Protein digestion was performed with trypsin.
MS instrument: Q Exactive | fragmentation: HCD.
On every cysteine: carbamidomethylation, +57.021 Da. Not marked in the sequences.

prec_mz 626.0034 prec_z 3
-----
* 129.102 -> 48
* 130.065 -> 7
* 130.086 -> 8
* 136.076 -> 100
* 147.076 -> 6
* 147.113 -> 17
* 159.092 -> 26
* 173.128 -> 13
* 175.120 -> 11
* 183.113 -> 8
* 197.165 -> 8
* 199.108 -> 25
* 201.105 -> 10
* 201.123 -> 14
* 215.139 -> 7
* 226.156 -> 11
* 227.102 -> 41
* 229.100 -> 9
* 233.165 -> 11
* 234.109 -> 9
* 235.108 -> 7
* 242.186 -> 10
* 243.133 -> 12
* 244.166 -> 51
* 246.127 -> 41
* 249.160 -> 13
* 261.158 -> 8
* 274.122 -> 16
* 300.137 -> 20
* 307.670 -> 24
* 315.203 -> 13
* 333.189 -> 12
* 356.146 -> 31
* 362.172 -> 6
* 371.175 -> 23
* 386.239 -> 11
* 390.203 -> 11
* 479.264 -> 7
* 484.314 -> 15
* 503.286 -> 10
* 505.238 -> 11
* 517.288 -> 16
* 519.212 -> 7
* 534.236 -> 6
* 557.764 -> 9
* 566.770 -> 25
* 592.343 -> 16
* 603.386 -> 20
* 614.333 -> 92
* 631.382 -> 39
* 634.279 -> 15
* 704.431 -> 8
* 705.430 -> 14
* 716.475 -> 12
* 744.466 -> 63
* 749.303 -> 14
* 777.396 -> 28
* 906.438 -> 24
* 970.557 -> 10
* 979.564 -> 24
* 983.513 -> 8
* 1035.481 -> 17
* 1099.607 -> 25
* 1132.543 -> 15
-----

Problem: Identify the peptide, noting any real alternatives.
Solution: KLELFLPEEYPMAAPK
Conf.: 99%

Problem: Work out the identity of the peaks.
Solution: y1-H2O (129.10), y1-NH3 (130.09), immonium Y (136.08), y1 (147.11), internal PE-CO (199.11), internal PM-CO (201.11), internal LE-CO (215.14), y2-H2O (226.16), internal PE (227.10), internal PM (229.10), internal LF-CO (233.17), b2 (242.19), internal LE (243.13), y2 (244.17), internal LF (261.16), internal MAA (274.12), internal PMA (300.14), y6++ (307.67), y3 (315.20), internal PEE (356.15), internal PMAA (371.18), y4 (386.24), internal ELF (390.20), b4 (484.31), internal LELF (503.29), internal PEEY (519.21), y10-H2O++ (557.76), y10++ (566.77), a5 (603.39), y6 (614.33), b5 (631.38), a6 (716.48), b6 (744.47), y7 (777.40), y8 (906.44), b8 (970.56), y9 (1035.48), b9 (1099.61), y10 (1132.54)

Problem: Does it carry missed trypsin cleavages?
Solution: 1, on the C-terminal side of K1.

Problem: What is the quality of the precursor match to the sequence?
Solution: The error is +1.7 ppm, given a calculated m/z of 626.0023.